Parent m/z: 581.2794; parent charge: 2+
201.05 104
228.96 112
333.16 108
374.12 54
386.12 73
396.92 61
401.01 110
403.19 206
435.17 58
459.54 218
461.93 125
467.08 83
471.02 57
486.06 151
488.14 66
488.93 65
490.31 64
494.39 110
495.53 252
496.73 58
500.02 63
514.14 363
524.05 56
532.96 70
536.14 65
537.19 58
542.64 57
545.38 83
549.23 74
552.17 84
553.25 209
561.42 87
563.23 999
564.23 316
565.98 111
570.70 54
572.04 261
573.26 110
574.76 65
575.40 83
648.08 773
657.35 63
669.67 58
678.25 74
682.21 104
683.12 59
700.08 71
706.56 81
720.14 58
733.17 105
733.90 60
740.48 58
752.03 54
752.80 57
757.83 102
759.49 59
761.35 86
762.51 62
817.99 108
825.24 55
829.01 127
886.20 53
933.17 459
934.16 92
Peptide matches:
  DIDGIWEGTR	secure, 99%
Elemental formula: C50H76N14O18 | Precursor mass error: -1.7 ppm | Intensity explained: 40% | Bonds covered: 7 of 9 | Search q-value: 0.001 | Taxon: Mus musculus | Specificity: one end was not made by the enzyme
Peak assignments: 648.08 y5; 933.17 y8; 514.14 b5; 572.04 parent-H2O++; 486.06 a5; 829.01 b7; 461.93 y4; 228.96 b2; 401.01 b4; 817.99 y7; 333.16 y3; 201.05 a2; 682.21 b6-H2O; 934.16 y8 iso1; 761.35 y6; 467.08 y8++; 700.08 b6; 683.12 b6-H2O iso1; 886.20 b8

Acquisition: The digesting enzyme was trypsin. Recorded with CID fragmentation (instrument: Orbitrap Fusion Lumos). Expect fragment mass errors of up to 0.5 m/z.